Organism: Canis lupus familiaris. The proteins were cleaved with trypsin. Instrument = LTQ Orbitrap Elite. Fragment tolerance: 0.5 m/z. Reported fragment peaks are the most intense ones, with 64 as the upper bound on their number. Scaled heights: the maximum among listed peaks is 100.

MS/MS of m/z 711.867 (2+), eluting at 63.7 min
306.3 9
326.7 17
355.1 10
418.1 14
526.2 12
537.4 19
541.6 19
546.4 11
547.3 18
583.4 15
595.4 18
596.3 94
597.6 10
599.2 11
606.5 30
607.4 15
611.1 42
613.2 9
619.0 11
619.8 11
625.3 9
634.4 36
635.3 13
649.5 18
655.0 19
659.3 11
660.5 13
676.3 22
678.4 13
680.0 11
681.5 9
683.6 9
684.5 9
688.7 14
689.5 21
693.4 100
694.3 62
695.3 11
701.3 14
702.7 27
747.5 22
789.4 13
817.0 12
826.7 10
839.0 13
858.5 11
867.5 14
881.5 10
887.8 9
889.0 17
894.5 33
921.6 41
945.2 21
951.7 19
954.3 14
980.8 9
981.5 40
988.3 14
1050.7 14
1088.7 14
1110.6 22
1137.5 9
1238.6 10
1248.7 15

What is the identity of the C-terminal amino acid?
Arginine (R).

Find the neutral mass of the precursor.
It is 1421.719 Da, since (m/z − 1.00728) × 2 gives that value.

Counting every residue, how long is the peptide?
Residue count: 12.

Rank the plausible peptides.
ALQESFLSEKDR
Estimated probability: 99%

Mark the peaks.
y10-H2O++	611.1
y8	981.5
y5	634.4
y7	894.5
y9	1110.6
y6	747.5
b6 or y11++	676.3
y4	547.3
b11	1248.7
y3	418.1
y5 iso1	635.3
b7	789.4
y10++	619.8
b6-NH3	659.3
b8-H2O	858.5
y10	1238.6

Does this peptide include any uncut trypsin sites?
missed=1; after K10.

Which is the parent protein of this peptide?
Plectin (PLEC, A0A8I3N0L9), residues 2569 to 2580.